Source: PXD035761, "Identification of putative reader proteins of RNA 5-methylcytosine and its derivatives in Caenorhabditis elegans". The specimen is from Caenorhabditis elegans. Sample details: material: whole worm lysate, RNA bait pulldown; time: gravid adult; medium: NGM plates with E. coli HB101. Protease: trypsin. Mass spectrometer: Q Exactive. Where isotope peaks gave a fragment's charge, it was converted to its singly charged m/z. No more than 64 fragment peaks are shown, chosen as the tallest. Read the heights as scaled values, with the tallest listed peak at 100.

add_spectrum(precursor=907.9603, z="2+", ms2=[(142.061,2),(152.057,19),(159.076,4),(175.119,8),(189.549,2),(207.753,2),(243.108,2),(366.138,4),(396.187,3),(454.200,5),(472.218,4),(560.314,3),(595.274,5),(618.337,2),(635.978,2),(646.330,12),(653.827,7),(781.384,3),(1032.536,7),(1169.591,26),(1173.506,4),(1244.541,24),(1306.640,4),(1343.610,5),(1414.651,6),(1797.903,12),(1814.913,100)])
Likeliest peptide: [Gln->pyro-Glu]-QIGNLHHTEEISNLAR
Confidence in the match: 0.90
Modified residues: cyclisation to pyroglutamate on the N-terminus
Formula: C77H123N25O26
Theoretical neutral mass: 1813.9071 Da
Error: -0.6 ppm
Explained intensity: 63%
Bond coverage: 6 of 15
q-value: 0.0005
Protein match: Acetyl-CoA carboxylase (pod-2, H2L0M0)
Organism: Caenorhabditis elegans
Residues whose order the peaks leave open: Q1-N4, T8-I11, S12-A15
Annotated peaks: {"y1 +R": 175.119, "y5": 560.314, "y9": 1032.536, "y10 +H": 1169.591, "y11 +H": 1306.640, "y11^2+": 653.827, "b4": 396.187, "b6 +LH": 646.330, "a6": 618.337, "prec": 1814.913}